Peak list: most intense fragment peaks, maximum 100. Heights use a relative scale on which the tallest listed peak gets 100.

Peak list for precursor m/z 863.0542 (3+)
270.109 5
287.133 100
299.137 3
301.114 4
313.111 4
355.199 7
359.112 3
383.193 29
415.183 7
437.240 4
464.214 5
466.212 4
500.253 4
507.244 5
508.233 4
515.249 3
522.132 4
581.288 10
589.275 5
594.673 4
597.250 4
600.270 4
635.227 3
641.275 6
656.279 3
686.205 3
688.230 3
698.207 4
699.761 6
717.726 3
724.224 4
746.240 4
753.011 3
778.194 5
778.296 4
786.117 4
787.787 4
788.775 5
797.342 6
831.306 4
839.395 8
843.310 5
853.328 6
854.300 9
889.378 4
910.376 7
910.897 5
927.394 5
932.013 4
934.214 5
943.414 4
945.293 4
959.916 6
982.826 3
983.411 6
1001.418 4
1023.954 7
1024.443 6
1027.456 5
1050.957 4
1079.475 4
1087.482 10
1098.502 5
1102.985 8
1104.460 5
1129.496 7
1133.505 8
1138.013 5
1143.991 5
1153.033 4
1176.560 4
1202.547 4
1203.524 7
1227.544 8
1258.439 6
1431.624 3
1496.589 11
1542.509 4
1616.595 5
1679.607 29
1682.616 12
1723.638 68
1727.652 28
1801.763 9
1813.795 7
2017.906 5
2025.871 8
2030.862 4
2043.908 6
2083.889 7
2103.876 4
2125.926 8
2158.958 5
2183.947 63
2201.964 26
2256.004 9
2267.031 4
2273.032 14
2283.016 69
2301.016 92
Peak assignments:
- 270.109: y(3)-17
- 287.133: y(3)
- 355.199: a(4)
- 383.193: b(4)
- 415.183: internal PTTD
- 581.288: b(6)
- 641.275: internal PEPTTD
- 656.279: y(7)-17
- 889.378: y(9)
- 1050.957: b(20)(2+)
- 1102.985: y(21)(2+)
- 1104.460: b(10)
- 1203.524: b(11)
- 1813.795: b(17)
- 2025.871: b(19)-18
- 2043.908: b(19)
- 2183.947: b(21)-18
- 2201.964: b(21)
- 2273.032: a(22)
- 2283.016: b(22)-18
- 2301.016: b(22)
Peptide: VGPEPTTDC[Carbamidomethyl]FVAVMHGDTEGTVPGN (confidence 80%)
Precursor neutral mass: 2586.141 Da

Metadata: Origin (species): Homo sapiens. Protease for the digest: trypsin. Tandem mass spectra were obtained on timsTOF Pro. Note that fragments of known charge are reported as if singly charged.